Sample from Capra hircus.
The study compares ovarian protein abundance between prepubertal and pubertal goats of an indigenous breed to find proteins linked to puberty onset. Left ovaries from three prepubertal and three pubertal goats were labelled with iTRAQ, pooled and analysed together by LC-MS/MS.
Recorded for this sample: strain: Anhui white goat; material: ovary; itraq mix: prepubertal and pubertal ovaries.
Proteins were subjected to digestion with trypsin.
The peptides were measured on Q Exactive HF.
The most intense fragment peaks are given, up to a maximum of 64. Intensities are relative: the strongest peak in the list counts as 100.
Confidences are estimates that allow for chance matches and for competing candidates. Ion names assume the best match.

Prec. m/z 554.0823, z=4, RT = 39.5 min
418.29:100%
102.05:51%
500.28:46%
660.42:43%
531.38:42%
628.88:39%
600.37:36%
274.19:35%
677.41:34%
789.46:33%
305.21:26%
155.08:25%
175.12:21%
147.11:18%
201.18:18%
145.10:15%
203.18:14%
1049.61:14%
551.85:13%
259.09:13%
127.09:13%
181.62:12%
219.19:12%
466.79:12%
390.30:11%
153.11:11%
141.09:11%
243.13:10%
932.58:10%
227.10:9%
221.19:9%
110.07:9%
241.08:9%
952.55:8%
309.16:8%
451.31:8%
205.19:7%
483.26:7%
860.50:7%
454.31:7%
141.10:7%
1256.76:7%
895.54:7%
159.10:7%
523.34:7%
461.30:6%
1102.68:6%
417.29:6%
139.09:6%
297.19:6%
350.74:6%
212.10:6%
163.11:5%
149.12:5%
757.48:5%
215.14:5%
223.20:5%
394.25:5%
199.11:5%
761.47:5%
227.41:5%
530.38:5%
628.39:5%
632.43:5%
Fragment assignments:
418.29: b1
102.05: imm E
500.28: y4
660.42: b3
531.38: b2
628.88: y9²⁺
600.37: y8²⁺
274.19: y2
677.41: y10²⁺
789.46: b4
155.08: internal PG
175.12: y1
551.85: y7²⁺
259.09: internal EE
127.09: internal PG-CO
466.79: y5²⁺
390.30: a1
243.13: internal IE
932.58: y5
227.10: internal PE
241.08: internal EE-H2O
309.16: internal PGPG
483.26: y4-NH3
860.50: b5
1256.76: y9
523.34: y6²⁺
1102.68: y7
212.10: internal GPG
215.14: internal IE-CO
199.11: internal PE-CO
761.47: a4
632.43: a3
Best candidate: (itraq8)-IIEEAPGPGIK(itraq8)PEVR
P(correct): 99%
Precursor mass error: -1.8 ppm; Intensity explained: 70%; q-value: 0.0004; Observed mass: 2212.300 Da; Order taken from the database: P12-E13